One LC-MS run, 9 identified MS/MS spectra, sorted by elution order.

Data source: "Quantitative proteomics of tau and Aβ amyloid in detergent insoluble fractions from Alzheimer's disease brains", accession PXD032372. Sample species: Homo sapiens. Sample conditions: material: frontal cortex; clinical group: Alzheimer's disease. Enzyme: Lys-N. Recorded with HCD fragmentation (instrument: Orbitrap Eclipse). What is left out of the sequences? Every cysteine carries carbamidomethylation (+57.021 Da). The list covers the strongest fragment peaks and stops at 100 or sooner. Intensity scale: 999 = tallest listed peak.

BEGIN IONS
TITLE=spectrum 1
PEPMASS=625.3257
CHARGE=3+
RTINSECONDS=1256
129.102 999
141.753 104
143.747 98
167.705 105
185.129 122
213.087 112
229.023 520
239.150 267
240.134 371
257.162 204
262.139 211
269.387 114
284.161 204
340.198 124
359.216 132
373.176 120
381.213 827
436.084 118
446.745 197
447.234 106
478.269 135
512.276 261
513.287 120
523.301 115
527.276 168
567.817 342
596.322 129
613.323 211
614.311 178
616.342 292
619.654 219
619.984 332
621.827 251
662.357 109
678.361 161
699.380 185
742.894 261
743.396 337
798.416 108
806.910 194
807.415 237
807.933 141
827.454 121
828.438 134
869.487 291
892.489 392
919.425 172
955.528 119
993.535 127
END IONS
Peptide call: KGRDLEQKDTALEQKD
Chance of being right: 90%
Explained peaks: b13^2 iso1 = 743.396, parent-NH3^3 iso1 = 619.984, b13^2 = 742.894, b11^2 = 621.827, b14^2 iso1 = 807.415, parent-NH3^3 = 619.654, b11-NH3^2 = 613.323, y2 = 262.139, b14^2 = 806.910, b6 = 699.380, y5-H2O = 614.311, y8 = 919.425, b9-NH3^2 = 527.276, b12^2 = 678.361, b8^2 = 478.269, y3-NH3 = 373.176, b8 = 955.528, b14-NH3^2 = 798.416
Likely co-fragmented peptide: KQTPQASKPPAP (2+, m/z 625.35): b2 = 257.162, y3 = 284.161, y4 = 381.213, b8 = 869.487, y9 = 892.489, y10 = 993.535

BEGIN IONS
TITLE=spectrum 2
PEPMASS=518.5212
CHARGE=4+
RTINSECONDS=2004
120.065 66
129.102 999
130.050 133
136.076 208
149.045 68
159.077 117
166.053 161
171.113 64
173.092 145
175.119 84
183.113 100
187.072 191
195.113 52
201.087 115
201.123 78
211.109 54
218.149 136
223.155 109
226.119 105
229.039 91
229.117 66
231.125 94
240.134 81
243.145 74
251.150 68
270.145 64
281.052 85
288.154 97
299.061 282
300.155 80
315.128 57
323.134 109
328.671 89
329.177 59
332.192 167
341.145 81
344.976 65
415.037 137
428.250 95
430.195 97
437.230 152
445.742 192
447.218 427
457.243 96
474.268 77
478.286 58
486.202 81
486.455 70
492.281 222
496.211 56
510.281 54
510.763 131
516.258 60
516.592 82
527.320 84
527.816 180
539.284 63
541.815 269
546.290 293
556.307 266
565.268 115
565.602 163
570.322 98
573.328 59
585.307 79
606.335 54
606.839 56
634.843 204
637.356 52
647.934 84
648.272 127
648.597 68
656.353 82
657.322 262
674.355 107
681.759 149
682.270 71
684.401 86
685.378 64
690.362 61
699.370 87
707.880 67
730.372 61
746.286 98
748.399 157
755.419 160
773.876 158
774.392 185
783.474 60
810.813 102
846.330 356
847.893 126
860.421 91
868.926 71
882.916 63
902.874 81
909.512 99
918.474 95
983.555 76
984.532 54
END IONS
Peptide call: KEAQVKVAEVEGEQVDNKA
Chance of being right: 99%
Explained peaks: y4 = 447.218, y5 = 546.290, b10^2 = 541.815, b5 = 556.307, y6-NH3 = 657.322, b9^2 = 492.281, b12^2 = 634.843, y3 = 332.192, y2 = 218.149, y6 = 674.355, y4-NH3 = 430.195, b4 = 457.243, int KVAE = 428.250, b17-H2O^2 = 918.474, y8 = 860.421, y6-H2O^2 = 328.671, b13^2 = 699.370, b6 = 684.401, b2-H2O = 240.134, int VAE = 300.155, y2-NH3 = 201.123, b9 = 983.555, b5-NH3^2 = 270.145, b5-NH3 = 539.284, b13-H2O^2 = 690.362, b7 = 783.474, b3 = 329.177, int GEQ = 315.128, b11^2 iso1 = 606.839, b11^2 = 606.335

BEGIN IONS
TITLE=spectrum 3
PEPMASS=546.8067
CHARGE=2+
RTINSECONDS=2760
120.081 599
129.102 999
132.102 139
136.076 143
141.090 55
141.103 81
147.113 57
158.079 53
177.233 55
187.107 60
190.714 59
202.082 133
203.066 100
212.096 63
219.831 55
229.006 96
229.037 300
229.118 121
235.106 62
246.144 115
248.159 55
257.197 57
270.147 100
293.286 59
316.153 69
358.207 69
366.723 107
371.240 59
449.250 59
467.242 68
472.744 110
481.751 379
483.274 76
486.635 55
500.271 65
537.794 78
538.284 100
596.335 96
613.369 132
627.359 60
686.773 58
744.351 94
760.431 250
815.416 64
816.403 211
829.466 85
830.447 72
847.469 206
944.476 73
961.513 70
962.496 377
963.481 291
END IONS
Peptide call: KKNELFSNL
Chance of being right: 99%
Explained peaks: imm(F) = 120.081, b6 = 760.431, b7 = 847.469, y1 = 132.102, b5 = 613.369, y2-NH3 = 229.118, y2 = 246.144, b8-NH3^2 = 472.744, b5-NH3 = 596.335, b7-H2O = 829.466, parent-H2O^2 = 537.794, b8-NH3 = 944.476, b7-NH3 = 830.447, b8 = 961.513, y3-NH3 = 316.153, b3 = 371.240, b2 = 257.197

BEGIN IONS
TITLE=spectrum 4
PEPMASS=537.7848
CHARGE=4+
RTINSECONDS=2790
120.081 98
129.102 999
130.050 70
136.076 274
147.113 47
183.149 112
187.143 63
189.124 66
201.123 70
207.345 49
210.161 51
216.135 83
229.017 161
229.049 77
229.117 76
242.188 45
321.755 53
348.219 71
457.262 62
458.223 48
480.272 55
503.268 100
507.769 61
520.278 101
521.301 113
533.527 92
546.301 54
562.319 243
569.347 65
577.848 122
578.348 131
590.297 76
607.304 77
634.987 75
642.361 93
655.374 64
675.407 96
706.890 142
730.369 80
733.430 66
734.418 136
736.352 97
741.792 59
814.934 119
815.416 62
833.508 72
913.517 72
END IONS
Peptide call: KVEYSEEELKTHISKGTLG
Chance of being right: 99%
Explained peaks: imm(Y) = 136.076, y6 = 562.319, y13^2 = 706.890, y11^2 iso1 = 578.348, y11^2 = 577.848, y15^2 = 814.934, y10^2 = 521.301, b4 = 520.278, b6 = 736.352, y7 = 675.407, y12^2 = 642.361, parent-NH3^4 = 533.527, b5 = 607.304, y9 = 913.517, y2 = 189.124, y9^2 = 457.262, b2-H2O = 210.161

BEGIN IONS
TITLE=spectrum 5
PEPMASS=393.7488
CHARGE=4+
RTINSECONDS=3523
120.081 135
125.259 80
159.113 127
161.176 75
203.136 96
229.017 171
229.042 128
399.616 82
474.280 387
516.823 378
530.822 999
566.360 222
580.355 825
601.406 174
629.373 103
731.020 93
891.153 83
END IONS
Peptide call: KALHQRVNIVPILA
Chance of being right: 90%
Explained peaks: b9^2 = 530.822, b10^2 = 580.355, b8^2 = 474.280, y2 = 203.136

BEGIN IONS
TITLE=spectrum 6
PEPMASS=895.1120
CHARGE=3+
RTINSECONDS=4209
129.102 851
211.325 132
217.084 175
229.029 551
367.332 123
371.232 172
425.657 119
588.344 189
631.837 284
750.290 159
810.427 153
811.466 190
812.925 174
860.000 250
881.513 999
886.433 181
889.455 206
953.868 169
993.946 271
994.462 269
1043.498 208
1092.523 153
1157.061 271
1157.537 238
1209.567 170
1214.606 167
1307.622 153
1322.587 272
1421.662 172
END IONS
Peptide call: KEIINVGHSFHVNFEDNDNRSVL
Chance of being right: 90%
Explained peaks: b11^2 = 631.837, y11 = 1322.587, y20^2 = 1157.061, y17^2 = 993.946, y18^2 = 1043.498, y5 = 588.344, y12 = 1421.662, b3 = 371.232

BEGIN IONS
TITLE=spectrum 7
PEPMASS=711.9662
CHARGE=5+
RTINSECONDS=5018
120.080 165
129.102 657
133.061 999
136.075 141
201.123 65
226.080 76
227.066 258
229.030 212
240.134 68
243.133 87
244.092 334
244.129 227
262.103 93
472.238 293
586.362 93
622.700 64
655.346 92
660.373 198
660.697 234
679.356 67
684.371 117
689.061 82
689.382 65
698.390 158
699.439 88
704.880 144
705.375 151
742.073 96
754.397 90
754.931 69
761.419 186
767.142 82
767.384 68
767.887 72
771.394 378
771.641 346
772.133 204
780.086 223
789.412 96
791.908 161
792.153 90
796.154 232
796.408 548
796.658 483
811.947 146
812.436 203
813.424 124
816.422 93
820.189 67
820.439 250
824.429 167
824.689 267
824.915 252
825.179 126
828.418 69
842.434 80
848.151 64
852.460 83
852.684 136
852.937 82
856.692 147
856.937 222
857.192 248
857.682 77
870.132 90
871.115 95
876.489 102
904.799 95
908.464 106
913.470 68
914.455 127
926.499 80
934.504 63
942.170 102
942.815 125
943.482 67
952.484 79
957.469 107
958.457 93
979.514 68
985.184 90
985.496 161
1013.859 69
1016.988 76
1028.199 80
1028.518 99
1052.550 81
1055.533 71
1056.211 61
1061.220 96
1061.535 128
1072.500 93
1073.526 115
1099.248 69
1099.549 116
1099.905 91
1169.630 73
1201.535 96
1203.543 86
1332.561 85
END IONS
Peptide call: KEVDPQGQRTIGVITKLDLMDEGTDARDVLEN
Chance of being right: 90%
Explained peaks: y1 = 133.061, y2-H2O = 244.092, b4 = 472.238, b21^3 = 780.086, b18^3 = 660.373, b14^2 = 761.419, b15^2 = 811.947, b13^2 = 704.880, y11-NH3 = 1201.535, b29^3 = 1061.220, y2 = 262.103, y10-NH3 = 1072.500, y17-H2O^2 = 958.457, y7 = 816.422, b12^2 = 655.346, b21^2 = 1169.630, b2-H2O = 240.134

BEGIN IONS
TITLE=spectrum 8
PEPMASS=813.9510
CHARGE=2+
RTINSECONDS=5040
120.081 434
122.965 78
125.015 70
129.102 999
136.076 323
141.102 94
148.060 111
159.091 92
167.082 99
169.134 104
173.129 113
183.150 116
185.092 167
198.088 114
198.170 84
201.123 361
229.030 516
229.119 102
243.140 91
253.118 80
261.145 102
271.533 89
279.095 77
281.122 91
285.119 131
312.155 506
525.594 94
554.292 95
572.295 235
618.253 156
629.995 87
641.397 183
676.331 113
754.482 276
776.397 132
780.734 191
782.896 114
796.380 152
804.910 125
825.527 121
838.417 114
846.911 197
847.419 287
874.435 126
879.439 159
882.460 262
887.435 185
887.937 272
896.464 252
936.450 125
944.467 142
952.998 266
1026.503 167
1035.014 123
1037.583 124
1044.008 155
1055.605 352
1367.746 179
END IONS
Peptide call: KQLSALIATEPVDIE
Chance of being right: 90%
Explained peaks: b10 = 1055.605, b7 = 754.482, y5 = 572.295, b6 = 641.397, b10-H2O = 1037.583, b8 = 825.527, y1 = 148.060, y2 = 261.145, y5-H2O = 554.292

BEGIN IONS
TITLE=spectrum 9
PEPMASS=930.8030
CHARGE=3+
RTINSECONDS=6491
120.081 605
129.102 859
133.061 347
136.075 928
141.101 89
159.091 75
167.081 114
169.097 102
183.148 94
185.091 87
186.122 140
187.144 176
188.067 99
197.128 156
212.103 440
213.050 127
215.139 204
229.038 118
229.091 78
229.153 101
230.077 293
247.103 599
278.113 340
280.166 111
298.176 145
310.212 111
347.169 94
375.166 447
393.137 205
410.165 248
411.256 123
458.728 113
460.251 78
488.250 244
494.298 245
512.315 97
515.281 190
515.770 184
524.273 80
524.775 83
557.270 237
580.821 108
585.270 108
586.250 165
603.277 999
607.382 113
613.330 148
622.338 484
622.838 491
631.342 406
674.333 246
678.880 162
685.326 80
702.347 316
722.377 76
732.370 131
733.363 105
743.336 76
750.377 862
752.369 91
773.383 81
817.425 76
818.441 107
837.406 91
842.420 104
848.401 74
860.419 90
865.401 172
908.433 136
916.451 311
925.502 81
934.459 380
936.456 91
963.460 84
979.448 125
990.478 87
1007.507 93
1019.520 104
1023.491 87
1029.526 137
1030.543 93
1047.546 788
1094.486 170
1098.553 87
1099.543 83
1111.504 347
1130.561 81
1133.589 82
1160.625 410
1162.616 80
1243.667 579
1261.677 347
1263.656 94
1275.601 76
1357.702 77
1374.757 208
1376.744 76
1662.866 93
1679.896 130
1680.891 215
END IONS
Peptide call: KSQTTGFPSLITIFSAPNYLDVYNN
Chance of being right: 90%
Explained peaks: int PNYLD = 603.277, imm(Y) = 136.075, b7 = 750.377, b10 = 1047.546, imm(F) = 120.081, y2 = 247.103, b12-H2O = 1243.667, b12-H2O^2 iso1 = 622.838, b12-H2O^2 = 622.338, int PNY = 375.166, int PN = 212.103, b11 = 1160.625, b12^2 = 631.342, b9 = 934.459, y9 = 1111.504, b12 = 1261.677, y1 = 133.061, int NY = 278.113, int PNYLDV = 702.347, b9-H2O = 916.451, y2-NH3 = 230.077, y3 = 410.165, int PNYL = 488.250, b16 iso1 = 1680.891, b13 = 1374.757, y3-NH3 = 393.137, int IT = 215.139, int IT-CO = 187.144, y9-NH3 = 1094.486, b13-H2O^2 = 678.880, int IT-H2O = 197.128, int PSL = 298.176, b10-H2O = 1029.526, b7-H2O = 732.370, b16 = 1679.896, int PSLI = 411.256, int PS-H2O = 167.081, b9-H2O^2 = 458.728, int PSL-H2O = 280.166, b11^2 = 580.821, int AP = 169.097, b23-H2O^2 = 1263.656, b16-NH3 = 1662.866, int AP-CO = 141.101, int PS = 185.091, b10^2 iso1 = 524.775, b10^2 = 524.273, y2-H2O = 229.091, a7 = 722.377